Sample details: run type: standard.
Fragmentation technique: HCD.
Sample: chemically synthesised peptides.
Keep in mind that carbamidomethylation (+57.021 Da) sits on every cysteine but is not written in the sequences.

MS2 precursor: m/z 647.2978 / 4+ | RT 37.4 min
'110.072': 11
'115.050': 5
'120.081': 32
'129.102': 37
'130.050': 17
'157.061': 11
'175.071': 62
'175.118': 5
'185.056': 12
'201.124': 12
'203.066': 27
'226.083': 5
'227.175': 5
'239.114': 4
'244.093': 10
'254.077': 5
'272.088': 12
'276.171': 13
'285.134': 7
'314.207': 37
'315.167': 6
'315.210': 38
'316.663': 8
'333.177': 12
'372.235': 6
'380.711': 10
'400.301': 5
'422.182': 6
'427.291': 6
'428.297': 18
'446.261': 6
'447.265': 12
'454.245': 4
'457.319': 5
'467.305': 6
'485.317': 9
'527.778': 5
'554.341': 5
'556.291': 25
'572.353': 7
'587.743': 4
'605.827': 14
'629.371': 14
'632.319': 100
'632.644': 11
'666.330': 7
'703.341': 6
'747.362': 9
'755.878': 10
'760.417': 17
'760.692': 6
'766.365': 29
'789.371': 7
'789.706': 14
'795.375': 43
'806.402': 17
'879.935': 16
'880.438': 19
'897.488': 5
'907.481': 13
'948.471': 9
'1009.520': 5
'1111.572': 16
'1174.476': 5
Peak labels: 175.118 y(1) +R, 422.182 y(3) +SC, 632.319 y(5) +PI, 316.663 y(5)++, 760.417 y(6) +K, 380.711 y(6)++, 907.481 y(7) +F, 454.245 y(7)++, 527.778 y(8)++ +F, 1111.572 y(9) +G, 556.291 y(9)++, 605.827 y(10)++ +V, 755.878 y(13)++ +GNE, 806.402 y(14)++ +T, 879.935 y(15)++ +F, 948.471 y(16)++ +H, 632.644 y(16)+++, 666.330 y(17)+++ +T, 747.362 y(19)+++ +NE, 766.365 y(20)+++ +G, 795.375 y(21)+++ +S, 203.066 b(2) +DS, 185.056 b(2)-H2O, 272.088 b(3)-H2O, 175.071 a(2), 201.124 int IS, 226.083 int NE-H2O, 239.114 int TH, 244.093 int NE, 276.171 int FK, 285.134 int HF, 110.072 imm. H, 120.081 imm. F, 880.438 y(15)++ 13C
Top candidate: DSSGNETHFTGNEVGFFKPISCR (confident)
Molecular formula: C111H164N32O38S | Theoretical neutral mass: 2585.1605 Da | Share of listed intensity explained: 65% | Backbone bonds with an ion: 16 of 22 | Residues the ladder does not order: D1-S2, N5-E6, G11-E13, P19-I20, S21-C22